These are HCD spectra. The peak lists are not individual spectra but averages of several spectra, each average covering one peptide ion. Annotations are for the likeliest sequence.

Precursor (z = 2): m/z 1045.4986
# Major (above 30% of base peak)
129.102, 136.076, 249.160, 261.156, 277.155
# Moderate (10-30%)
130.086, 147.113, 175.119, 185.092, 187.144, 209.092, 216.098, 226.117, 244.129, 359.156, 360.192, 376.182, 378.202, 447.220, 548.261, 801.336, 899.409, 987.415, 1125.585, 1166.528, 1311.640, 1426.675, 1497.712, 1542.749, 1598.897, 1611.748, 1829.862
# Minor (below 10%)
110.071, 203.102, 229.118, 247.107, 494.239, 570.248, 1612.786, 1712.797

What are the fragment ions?
147.113 → y1
261.156 → y2
376.182 → y3
447.220 → y4
548.261 → y5
1311.640 → y12
1426.675 → y13
1497.712 → y14
1611.748 → y15
1712.797 → y16
277.155 → b2
378.202 → b3
987.415 → b9
1542.749 → b14
1829.862 → b17
129.102 → y1-H2O
130.086 → y1-NH3
244.129 → y2-NH3
359.156 → y3-NH3
360.192 → b3-H2O
249.160 → a2
185.092 → internal-TT-H2O
203.102 → internal-TT
216.098 → internal-TN
229.118 → internal-ID
136.076 → Imm-Y

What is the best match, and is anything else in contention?
#1 LYTTNADGELITIDTADNK, carrying a sodium ion in place of a proton (+21.982 Da) at an undetermined site: 99%

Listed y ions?
y1, y2, y3, y4, y5, y12, y13, y14, y15 and y16.